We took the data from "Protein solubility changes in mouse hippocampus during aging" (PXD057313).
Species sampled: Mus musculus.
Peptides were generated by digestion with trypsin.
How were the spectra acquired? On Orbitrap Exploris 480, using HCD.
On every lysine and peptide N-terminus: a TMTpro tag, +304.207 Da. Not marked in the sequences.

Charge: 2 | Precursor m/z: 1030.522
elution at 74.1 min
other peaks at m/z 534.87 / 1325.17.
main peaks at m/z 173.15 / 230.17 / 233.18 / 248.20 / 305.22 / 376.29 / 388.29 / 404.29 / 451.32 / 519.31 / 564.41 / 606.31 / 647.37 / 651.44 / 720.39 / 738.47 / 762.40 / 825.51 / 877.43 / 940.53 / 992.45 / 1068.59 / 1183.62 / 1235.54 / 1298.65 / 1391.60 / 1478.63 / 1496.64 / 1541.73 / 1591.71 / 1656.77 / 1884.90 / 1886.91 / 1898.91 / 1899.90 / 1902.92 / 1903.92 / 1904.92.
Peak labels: 451.32 y1, 825.51 y5, 519.31 b2, 404.29 b1, 992.45 b6, 1235.54 b8, 762.40 b4, 877.43 b5, 305.22 whole tag, 564.41 y2, 651.44 y3, 1068.59 y7, 376.29 a1, 1298.65 y9, 738.47 y4, 647.37 b3, 940.53 y6, 1541.73 y11, 1496.64 b11, 1183.62 y8, 1391.60 b10-18, 1656.77 y12, 1591.71 b12-18, 1478.63 b11-18
Match: VDQDDDQDSSSLK
Conf.: 99%
Molecular formula: C72[13C]14H140N18[15N]4O35; Theoretical neutral mass: 2059.0203 Da; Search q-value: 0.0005; Protein match: RING finger protein 214 (Rnf214, Q8BFU3)